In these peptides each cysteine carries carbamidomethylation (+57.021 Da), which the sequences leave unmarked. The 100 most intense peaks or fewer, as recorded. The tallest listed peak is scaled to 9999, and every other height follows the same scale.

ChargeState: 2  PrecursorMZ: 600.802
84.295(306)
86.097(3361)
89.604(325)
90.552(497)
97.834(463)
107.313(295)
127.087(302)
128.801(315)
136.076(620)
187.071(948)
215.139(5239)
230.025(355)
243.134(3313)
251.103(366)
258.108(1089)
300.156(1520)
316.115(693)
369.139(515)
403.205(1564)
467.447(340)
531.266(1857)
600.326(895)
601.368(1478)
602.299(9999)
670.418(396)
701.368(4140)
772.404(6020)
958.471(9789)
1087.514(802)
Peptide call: LEGEAVAQGGNR
Probability: 0.99
Theoretical neutral mass: 1199.5895 Da | Share of listed intensity explained: 70% | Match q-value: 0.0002 | Observed mass: 1199.589 Da
Matched peaks: 86.097 (imm. L/I), 187.071 (EG internal), 215.139 (a2), 243.134 (b2), 258.108 (GEA internal), 300.156 (b3), 316.115 (EGE internal), 403.205 (y4), 531.266 (y5), 701.368 (y7), 772.404 (y8), 958.471 (y10), 1087.514 (y11)

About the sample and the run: Taxonomy: Pseudomonas aeruginosa BWHPSA046. The sample: strain: PAO1; material: total cell lysate; extract: streptavidin enrichment of desthiobiotin-clicked proteins. Digestion protease: trypsin. Data were collected on Q Exactive Plus. Fragment m/z values are singly charged equivalents where a charge could be assigned, and as recorded otherwise.